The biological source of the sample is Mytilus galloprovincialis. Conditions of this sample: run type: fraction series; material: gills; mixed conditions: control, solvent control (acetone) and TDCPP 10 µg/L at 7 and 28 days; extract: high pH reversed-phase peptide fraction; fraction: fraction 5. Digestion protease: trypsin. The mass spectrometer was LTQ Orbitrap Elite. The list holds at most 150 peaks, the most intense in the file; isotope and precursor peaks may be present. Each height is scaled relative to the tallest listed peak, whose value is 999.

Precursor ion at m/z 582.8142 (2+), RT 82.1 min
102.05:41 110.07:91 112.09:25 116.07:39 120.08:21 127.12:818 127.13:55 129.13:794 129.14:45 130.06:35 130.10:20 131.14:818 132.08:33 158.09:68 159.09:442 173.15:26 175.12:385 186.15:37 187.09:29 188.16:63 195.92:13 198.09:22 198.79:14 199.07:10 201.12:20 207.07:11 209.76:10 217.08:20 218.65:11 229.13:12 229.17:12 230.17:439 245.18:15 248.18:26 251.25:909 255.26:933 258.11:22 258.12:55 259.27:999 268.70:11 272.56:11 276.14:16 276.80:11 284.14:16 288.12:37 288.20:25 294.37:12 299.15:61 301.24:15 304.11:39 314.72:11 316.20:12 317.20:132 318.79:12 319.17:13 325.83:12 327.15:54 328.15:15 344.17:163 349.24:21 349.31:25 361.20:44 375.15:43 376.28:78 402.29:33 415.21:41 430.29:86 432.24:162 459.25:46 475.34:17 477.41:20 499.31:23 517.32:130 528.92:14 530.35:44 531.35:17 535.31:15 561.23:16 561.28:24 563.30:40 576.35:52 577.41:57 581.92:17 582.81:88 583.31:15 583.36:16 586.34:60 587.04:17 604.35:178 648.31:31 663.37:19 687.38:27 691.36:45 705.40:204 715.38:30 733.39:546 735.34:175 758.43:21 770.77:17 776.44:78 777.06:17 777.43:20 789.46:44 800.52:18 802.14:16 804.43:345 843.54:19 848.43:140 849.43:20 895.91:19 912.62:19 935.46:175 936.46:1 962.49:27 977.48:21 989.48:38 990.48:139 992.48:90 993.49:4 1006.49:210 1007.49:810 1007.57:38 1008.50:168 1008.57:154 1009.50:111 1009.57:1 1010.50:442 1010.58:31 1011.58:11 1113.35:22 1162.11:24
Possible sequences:
1) (tmt)-SISSEAWR, probability 99%
PTMs: a TMT 6/10/11-plex tag on the N-terminus
Elemental formula: C48[13C]4H82N13[15N]O16
Calculated mass: 1163.6138 Da
Error: +0.1 ppm
Backbone bonds with an ion: 7 of 7
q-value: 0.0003
Precursor neutral mass: 1163.614 Da
Ions assigned: 102.05 = E immonium, 112.09 = R-NH3 immonium, 127.12 = tag reporter, 127.13 = tag reporter, 129.13 = tag reporter, 129.14 = tag reporter, 131.14 = tag reporter, 158.09 = y1-NH3, 159.09 = W immonium, 175.12 = y1, 230.17 = tag ion, 288.12 = int SEA, 304.11 = int SSE, 317.20 = b1, 344.17 = y2-NH3, 361.20 = y2, 375.15 = int SSEA, 402.29 = a2, 415.21 = y3-NH3, 430.29 = b2, 432.24 = y3, 499.31 = b3-H2O, 517.32 = b3, 561.28 = y4, 576.35 = a4, 582.81 = p^2, 583.31 = p^2 isotope, 586.34 = b4-H2O, 604.35 = b4, 648.31 = y5, 705.40 = a5, 715.38 = b5-H2O, 733.39 = b5, 735.34 = y6, 776.44 = a6, 804.43 = b6, 848.43 = y7, 849.43 = y7 isotope